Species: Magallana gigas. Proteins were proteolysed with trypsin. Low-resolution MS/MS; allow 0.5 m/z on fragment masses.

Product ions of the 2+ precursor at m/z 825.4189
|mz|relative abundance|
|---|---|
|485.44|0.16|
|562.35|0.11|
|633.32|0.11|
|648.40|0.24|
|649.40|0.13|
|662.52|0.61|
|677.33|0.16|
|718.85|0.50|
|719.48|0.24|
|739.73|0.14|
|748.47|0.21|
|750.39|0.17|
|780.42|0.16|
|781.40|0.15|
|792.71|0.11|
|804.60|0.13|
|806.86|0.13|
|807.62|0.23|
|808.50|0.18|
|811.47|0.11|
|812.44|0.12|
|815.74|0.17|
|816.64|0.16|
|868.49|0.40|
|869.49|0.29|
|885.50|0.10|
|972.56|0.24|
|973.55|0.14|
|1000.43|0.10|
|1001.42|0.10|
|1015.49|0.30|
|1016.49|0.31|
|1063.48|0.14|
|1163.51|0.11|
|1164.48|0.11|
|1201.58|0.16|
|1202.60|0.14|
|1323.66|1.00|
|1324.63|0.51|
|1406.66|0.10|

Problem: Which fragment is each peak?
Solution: 562.35 is y(5), 662.52 is y(12)(2+), 677.33 is y(6), 718.85 is y(13)(2+), 748.47 is y(7), 885.50 is b(8)-17, 973.55 is b(9), 1063.48 is y(10), 1201.58 is b(11), 1202.60 is b(11) iso1, 1323.66 is y(12), 1324.63 is y(12) iso1

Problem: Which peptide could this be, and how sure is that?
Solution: VNLPYSDIADLSNTK, high

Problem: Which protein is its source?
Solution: GPI transamidase component PIG-S (A0A8W8IQ94), residues 43 to 57; the same sequence is also encoded elsewhere (other genes: 1).